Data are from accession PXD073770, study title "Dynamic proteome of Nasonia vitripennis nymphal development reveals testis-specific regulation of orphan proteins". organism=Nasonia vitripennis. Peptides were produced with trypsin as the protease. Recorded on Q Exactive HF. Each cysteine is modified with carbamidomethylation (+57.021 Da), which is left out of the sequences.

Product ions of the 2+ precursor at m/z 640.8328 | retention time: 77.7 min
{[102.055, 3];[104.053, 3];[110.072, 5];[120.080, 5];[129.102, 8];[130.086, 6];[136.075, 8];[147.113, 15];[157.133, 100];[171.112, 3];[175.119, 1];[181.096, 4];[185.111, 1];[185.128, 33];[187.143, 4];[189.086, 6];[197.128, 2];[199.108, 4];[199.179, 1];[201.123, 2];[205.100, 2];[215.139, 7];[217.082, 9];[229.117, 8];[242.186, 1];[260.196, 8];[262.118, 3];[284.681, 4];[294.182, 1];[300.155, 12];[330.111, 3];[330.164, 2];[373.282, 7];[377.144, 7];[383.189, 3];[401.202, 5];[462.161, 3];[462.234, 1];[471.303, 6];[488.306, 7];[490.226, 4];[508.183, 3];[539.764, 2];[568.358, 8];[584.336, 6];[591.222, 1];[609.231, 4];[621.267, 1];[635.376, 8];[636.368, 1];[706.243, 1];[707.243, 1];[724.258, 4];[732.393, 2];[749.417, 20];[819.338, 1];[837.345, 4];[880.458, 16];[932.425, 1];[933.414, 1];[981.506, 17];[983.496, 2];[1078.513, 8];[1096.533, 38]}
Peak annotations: imm(M) at 104.053; imm(F) at 120.080; y1-H2O at 129.102; y1-NH3 at 130.086; y1 at 147.113; a2 at 157.133; b2 at 185.128; internal DT-CO at 189.086; internal LD-CO at 201.123; internal DT at 217.082; internal LD at 229.117; y2-H2O at 242.186; y2 at 260.196; internal NF at 262.118; b3 at 300.155; internal LDT at 330.164; y3 at 373.282; internal NFD at 377.144; b4-H2O at 383.189; b4 at 401.202; internal DTMN at 462.161; y4 at 488.306; internal NFDI at 490.226; internal MNFD at 508.183; y9-H2O++ at 539.764; y5 at 635.376; y6-NH3 at 732.393; y6 at 749.417; y7 at 880.458; y8 at 981.506; y9-H2O at 1078.513; y9 at 1096.533
Assignment: ALDTMNFDIIK
How sure: 99%
Elemental formula: C57H93N13O18S
Intensity explained: 79%
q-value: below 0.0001
Protein match: Polyadenylate-binding protein (100113726, A0A7M7J6Q0)
Location: 68-78